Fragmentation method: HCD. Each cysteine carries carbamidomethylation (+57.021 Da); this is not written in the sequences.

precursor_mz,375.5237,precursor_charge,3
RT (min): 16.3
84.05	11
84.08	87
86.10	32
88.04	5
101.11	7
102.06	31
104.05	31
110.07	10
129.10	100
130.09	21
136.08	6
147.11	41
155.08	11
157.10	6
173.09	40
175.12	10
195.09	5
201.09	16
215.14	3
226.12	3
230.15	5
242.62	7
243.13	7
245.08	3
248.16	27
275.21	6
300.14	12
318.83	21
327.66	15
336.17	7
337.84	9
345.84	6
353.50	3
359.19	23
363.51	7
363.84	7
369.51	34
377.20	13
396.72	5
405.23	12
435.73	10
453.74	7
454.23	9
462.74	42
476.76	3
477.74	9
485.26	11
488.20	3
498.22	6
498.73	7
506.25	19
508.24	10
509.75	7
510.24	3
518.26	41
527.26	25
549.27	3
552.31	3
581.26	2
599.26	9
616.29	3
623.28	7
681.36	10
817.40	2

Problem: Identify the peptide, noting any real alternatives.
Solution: AEDKENYKK
Chance of being right: 0.99

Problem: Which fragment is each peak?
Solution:
E-H2O immonium 84.05
K-NH3 immonium 84.08
D immonium 88.04
K immonium 101.11
E immonium 102.06
y1-H2O 129.10
y1-NH3 130.09
Y immonium 136.08
y1 147.11
a2 173.09
b2 201.09
y2 275.21
y6-NH3²⁺ 396.72
y6²⁺ 405.23
y7-H2O²⁺ 453.74
y7-NH3²⁺ 454.23
y7²⁺ 462.74
y8-H2O²⁺ 518.26
y8²⁺ 527.26
y4 552.31
y5 681.36

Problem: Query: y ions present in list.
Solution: y1, y2, y4, y5, y6, y7 and y8.

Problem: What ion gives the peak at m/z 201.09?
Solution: You are looking at b2 at m/z 201.09, which corresponds to the first 2 residues (AE), charge 1+.

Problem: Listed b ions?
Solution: b2.